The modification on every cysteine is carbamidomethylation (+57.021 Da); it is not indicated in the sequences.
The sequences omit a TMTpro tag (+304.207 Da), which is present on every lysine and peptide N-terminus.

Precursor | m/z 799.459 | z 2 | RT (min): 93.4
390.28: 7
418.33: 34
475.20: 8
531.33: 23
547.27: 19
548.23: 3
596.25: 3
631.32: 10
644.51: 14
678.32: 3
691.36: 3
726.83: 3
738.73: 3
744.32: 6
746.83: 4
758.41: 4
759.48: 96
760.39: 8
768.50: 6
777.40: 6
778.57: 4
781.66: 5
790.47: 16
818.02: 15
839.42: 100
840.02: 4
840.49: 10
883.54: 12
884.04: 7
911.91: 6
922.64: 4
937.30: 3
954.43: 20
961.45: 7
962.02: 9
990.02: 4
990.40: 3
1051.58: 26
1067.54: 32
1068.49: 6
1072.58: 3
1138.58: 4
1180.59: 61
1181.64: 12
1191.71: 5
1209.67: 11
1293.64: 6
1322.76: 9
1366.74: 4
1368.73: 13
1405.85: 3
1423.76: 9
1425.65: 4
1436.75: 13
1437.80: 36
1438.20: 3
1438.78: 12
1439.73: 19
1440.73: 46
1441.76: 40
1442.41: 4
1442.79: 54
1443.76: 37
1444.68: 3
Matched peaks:
- 547.27: y5
- 839.42: y7 +YE
- 954.43: y8 +D
- 1067.54: y9 +L
- 1180.59: y10 +L
- 418.33: b1 +L
- 531.33: b2 +L
- 644.51: b3 +L
- 759.48: b4 +D
- 922.64: b5 +Y
- 1051.58: b6 +E
- 1138.58: b7 +S
- 1209.67: b8 +A
- 1322.76: b9 +L
- 1423.76: b10 +T
- 1191.71: b8-H2O
- 1405.85: b10-H2O
- 390.28: a1
- 790.47: precursor-H2O^2
- 548.23: y5 iso1
- 760.39: b4 iso1
- 1068.49: y9 iso1
- 1181.64: y10 iso1
Top hit: LLLDYESALTR
Probability correct: 99%
Monoisotopic mass: 1596.9048 Da; Share of listed intensity explained: 54%; Measured neutral mass: 1596.903 Da; Peptide ends: one end was not made by the enzyme

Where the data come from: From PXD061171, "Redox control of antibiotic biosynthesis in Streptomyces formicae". The sample was taken from Streptomyces formicae. The sample: material: whole-cell biomass; medium: SFM agar; time: 5 days growth. Digestion of the proteins employed trypsin. These are CID spectra acquired on Orbitrap Eclipse. Expect fragment mass errors of up to 0.5 m/z.